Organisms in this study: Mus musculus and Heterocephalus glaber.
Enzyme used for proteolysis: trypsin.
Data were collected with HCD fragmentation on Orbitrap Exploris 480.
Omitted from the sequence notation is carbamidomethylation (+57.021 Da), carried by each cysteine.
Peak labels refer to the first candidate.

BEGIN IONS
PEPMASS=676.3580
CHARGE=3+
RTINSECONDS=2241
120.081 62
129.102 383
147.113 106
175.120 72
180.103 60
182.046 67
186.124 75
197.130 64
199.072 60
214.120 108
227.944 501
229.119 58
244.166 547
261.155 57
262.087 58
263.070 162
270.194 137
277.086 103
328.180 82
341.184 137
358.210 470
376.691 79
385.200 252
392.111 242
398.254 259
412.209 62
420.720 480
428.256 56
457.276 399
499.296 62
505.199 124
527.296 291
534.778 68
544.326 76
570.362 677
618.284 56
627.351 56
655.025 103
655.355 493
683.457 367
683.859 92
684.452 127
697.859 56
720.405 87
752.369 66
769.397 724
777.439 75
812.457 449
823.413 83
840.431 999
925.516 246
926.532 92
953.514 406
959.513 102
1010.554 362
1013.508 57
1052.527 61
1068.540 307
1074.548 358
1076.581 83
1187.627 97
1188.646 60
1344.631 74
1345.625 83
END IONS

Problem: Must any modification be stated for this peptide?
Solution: Reportable modification: yes; oxidation on M10.

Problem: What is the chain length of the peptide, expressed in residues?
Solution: The peptide has 17 residues.

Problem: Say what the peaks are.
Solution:
ion	m/z
y1 +K	147.113
y2 +P	244.166
y3 +N	358.210
y4 +V	457.276
y5 +I	570.362
y6 +I	683.457
y8 +M(+15.99)E	959.513
y9 +D	1074.548
y10 +I	1187.627
b2 +RL	270.194
b3 +Q	398.254
b4 +E	527.296
b5 +Q	655.355
b5^2	328.180
b6 +N	769.397
b6^2	385.200
b7 +A	840.431
b7^2	420.720
b8 +I	953.514
b9 +D	1068.540
b9^2	534.778
b11 +M(+15.99)E	1344.631
y1-H2O	129.102
y3-NH3	341.184
y9-CH4SO	1010.554
b6-NH3	752.369
b6-NH3^2	376.691
b7-NH3	823.413
b7-NH3^2	412.209
a4	499.296
prec-CH4SO^3	655.025
int VN-CO	186.124
int VN	214.120
int ID	229.119
int DM(+15.99)	263.070
int M(+15.99)E	277.086
int DM(+15.99)E	392.111
int IDM(+15.99)E	505.199
b11 M+1	1345.625

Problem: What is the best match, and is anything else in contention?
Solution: RLQEQNAIDM(+15.99)EIIVNPK [confident]

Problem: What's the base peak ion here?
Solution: The ion b7 gives the peak at m/z 840.431; it corresponds to the first 7 residues (RLQEQNA), charge 1+.

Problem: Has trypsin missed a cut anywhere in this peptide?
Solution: missed=1; after R1.